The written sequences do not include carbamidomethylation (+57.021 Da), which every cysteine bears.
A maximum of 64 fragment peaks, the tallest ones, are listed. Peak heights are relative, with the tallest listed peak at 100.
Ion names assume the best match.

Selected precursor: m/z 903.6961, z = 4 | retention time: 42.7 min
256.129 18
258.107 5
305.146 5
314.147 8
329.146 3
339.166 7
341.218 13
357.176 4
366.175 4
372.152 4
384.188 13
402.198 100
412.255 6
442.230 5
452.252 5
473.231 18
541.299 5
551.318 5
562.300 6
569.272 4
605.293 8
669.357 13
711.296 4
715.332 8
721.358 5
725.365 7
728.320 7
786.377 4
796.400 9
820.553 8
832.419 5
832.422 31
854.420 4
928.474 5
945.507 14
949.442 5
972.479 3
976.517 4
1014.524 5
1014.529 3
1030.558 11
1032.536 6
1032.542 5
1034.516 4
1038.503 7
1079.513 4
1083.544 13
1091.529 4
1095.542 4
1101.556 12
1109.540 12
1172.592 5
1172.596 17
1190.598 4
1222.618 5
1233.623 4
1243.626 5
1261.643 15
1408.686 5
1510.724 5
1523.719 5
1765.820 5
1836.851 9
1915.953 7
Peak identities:
| m/z | ion |
|---|---|
| 256.129 | internal PAS |
| 258.107 | internal EQ |
| 305.146 | y3 |
| 314.147 | internal AGGQ |
| 329.146 | internal AEQ |
| 341.218 | b3 |
| 357.176 | internal ALGD |
| 372.152 | internal DANA |
| 384.188 | y4-H2O |
| 402.198 | y4 |
| 412.255 | b4 |
| 442.230 | internal QLAE |
| 473.231 | y5 |
| 541.299 | b5 |
| 669.357 | b6 |
| 715.332 | y8 |
| 786.377 | y9 |
| 832.419 | b7 |
| 928.474 | b8-NH3 |
| 945.507 | b8 |
| 949.442 | y10 |
| 1014.524 | b9-H2O |
| 1032.536 | b9 |
| 1101.556 | b10-H2O |
| 1172.596 | b11-H2O |
| 1190.598 | b11 |
| 1243.626 | b12-H2O |
| 1261.643 | b12 |
| 1510.724 | y15 |
Match: VQLAEQYLSSAALGDANADAIKQGTFYAGGQAPASQ 90%
Elemental formula: C157H243N43O55
Calculated monoisotopic mass: 3610.7540 Da
Intensity explained: 58%
Cleavages seen: 16 of 35
Protein match: Ribulose bisphosphate carboxylase/oxygenase activase, chloroplastic (LOC112286590, A9TBP0)
Protein positions: 410-445

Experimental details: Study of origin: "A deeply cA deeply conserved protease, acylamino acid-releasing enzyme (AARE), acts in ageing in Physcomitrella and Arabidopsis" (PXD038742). Sample conditions: organism: Physcomitrella patens. Peptides were generated by digestion with trypsin. Spectrometer: Q Exactive.